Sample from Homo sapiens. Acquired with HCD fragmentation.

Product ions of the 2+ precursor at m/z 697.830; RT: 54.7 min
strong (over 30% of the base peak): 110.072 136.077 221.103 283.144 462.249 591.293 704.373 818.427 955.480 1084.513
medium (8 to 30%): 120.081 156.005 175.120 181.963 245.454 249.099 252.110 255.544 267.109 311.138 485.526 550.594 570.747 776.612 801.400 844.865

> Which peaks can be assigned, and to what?
mz,ion
818.427,y6
283.144,a2
955.480,y7
704.373,y5
462.249,y3
136.077,immonium Y
110.072,immonium H
591.293,y4
1084.513,y8
252.110,int(HN)
249.099,int(EH-H2O)
801.400,y6-NH3
267.109,int(EH)
120.081,immonium F
311.138,b2
175.120,y1

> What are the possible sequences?
1. YFEHNLETWR	99%

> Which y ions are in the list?
y1, y3, y4, y5, y6, y7 and y8.

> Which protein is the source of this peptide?
Guanine nucleotide-binding protein-like 1 (GNL1, P36915), residues 170 to 179.

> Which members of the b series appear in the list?
b2.

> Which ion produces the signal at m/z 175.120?
At m/z 175.120 the ion is y1, which denotes the last residue (R), charge 1+.